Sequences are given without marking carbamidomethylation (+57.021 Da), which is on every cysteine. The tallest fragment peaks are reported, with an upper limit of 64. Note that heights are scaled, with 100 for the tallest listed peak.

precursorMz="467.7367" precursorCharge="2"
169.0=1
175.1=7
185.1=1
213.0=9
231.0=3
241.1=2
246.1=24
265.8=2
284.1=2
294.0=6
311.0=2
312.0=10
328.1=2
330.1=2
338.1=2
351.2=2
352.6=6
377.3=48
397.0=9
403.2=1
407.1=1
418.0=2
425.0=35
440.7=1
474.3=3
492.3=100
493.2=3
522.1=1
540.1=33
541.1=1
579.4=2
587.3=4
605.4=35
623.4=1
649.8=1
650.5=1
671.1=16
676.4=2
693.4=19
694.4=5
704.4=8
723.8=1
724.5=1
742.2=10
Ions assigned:
175.1  y1 +R
246.1  y2 +A
377.3  y3 +M
492.3  y4 +D
605.4  y5 +L
704.4  y6 +V
352.6  y6++
231.0  b2 +ET
330.1  b3 +V
474.3  y4-H2O
587.3  y5-H2O
213.0  b2-H2O
312.0  b3-H2O
742.2  b7-H2O
493.2  y4 M+1
Matches:
1. ETVLDMAR (confident)
PTMs: none; Formula: C38H67N11O14S; Mass error: -0.1 ppm; Intensity explained: 63%; Bonds covered: 6 of 7; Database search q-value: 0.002; Organism: Bacillus subtilis

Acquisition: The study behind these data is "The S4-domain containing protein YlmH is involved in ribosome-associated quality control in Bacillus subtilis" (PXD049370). The biological source of the sample is Bacillus subtilis subsp. subtilis str. 168. Sample details: strain: 168; material: cells; medium: LB; extract: anti-FLAG affinity pull-down, in-gel tryptic digest. Protein cleavage by trypsin. Instrument: Q Exactive Plus. Fragment masses are of low resolution, good to about 0.5 m/z.